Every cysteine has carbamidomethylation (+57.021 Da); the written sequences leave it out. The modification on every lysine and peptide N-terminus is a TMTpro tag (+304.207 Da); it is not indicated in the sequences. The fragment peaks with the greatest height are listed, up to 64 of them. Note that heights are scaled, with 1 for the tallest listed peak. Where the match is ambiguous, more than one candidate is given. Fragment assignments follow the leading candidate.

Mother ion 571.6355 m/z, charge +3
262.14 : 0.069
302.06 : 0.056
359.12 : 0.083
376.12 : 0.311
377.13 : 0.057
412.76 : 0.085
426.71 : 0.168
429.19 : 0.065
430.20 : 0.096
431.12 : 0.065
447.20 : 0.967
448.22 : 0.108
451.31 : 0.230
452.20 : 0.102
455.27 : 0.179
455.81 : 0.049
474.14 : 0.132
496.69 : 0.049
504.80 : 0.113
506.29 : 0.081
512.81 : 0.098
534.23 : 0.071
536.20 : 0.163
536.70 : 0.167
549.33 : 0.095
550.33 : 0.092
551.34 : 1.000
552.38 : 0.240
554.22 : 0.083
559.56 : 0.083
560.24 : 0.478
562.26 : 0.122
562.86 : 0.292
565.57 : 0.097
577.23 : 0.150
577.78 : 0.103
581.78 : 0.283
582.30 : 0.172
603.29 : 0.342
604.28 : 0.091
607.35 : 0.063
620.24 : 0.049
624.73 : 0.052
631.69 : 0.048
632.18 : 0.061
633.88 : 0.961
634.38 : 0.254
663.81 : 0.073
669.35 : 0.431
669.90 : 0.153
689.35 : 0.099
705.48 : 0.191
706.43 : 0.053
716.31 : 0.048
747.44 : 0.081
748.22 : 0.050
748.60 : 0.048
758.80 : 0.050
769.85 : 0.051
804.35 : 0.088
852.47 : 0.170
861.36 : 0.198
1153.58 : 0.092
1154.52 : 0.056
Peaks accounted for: 262.14: y2, 359.12: y3-NH3, 376.12: y3, 377.13: y3 iso1, 429.19: y4-H2O, 430.20: y4-NH3, 447.20: y4, 448.22: y4 iso1, 455.27: b6++, 504.80: y9++, 512.81: b7++, 551.34: b2, 552.38: b2 iso1, 560.24: y5, 565.57: precursor-H2O+++, 577.23: b8++, 581.78: y11++, 624.73: b9-H2O++, 633.88: b9++, 669.35: b10++, 689.35: y6, 705.48: b4, 706.43: b4 iso1, 769.85: b12++, 804.35: y7, 852.47: b5, 861.36: y8, 1153.58: b8, 1154.52: b8 iso1
Candidate peptides:
- FVPGFGDEIANSR (confidence 0.99)
Modifications: only the fixed ones | Formula: C71[13C]7H118N18[15N]2O23 | Calculated monoisotopic mass: 1711.8854 Da | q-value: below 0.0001 | Source protein: Putative integral membrane protein (KY5_3838, A0A291QBH4) | Residues: 325-337 | Taxon: Streptomyces formicae | Order not fixed by the main ion series: F1-V2, P3-G4

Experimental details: Origin (species): Streptomyces formicae. Sample conditions: material: whole-cell biomass; medium: SFM agar; time: 5 days growth. Enzymatic digestion was performed using trypsin. The spectra come from Orbitrap Eclipse, and fragmentation was by CID. Fragment masses are of low resolution, good to about 0.5 m/z.